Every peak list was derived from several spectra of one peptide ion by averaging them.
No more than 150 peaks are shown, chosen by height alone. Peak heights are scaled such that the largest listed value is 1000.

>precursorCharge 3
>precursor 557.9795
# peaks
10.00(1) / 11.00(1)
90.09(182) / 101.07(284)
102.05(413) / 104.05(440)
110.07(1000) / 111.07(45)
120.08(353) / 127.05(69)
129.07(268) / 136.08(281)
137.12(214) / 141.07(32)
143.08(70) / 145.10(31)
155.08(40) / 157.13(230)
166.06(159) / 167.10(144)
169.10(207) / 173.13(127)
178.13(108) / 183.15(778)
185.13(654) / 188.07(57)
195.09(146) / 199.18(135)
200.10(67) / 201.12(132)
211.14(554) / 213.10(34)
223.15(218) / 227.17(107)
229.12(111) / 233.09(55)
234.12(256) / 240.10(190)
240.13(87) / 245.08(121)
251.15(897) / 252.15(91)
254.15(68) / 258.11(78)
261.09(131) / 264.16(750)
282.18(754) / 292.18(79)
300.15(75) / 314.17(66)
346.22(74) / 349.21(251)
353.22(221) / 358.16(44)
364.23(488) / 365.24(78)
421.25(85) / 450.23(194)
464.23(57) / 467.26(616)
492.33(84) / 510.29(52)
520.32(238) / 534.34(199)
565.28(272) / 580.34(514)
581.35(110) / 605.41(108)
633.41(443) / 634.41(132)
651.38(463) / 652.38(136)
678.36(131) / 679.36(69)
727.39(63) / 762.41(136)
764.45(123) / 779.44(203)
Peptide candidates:
#1 LHILGVMEQAINAPR(+10), probability 0.99
Modifications: a heavy SILAC label on R15; Chemical formula: C67[13C]6H124N18[15N]4O20S; Monoisotopic mass: 1670.9166 Da; Bond coverage: 12 of 14; Source protein: Polyribonucleotide nucleotidyltransferase (pnp, P05055); Order taken from the database: L1-H2, L4-G5
Fragment matches: 185.13: y1, 282.18: y2, 353.22: y3, 467.26: y4, 580.34: y5, 651.38: y6, 779.44: y7, 251.15: b2, 364.23: b3, 534.34: b5, 633.41: b6, 764.45: b7, 450.23: y4-NH3, 762.41: y7-NH3, 346.22: b3-H2O, 223.15: a2, 605.41: a6, 169.10: int(AP), 199.18: int(IL-CO), 200.10: int(QA), 227.17: int(IL), 233.09: int(ME-CO), 240.10: int(EQ-H2O), 258.11: int(EQ), 261.09: int(ME), 421.25: int(HILG), 101.07: immonium Q, 102.05: immonium E, 104.05: immonium M, 110.07: immonium H, 111.07: immonium H 13C, 252.15: b2 13C, 365.24: b3 13C, 581.35: y5 13C, 634.41: b6 13C, 652.38: y6 13C

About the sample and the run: The biological material was derived from Escherichia coli. The fragmentation method was HCD.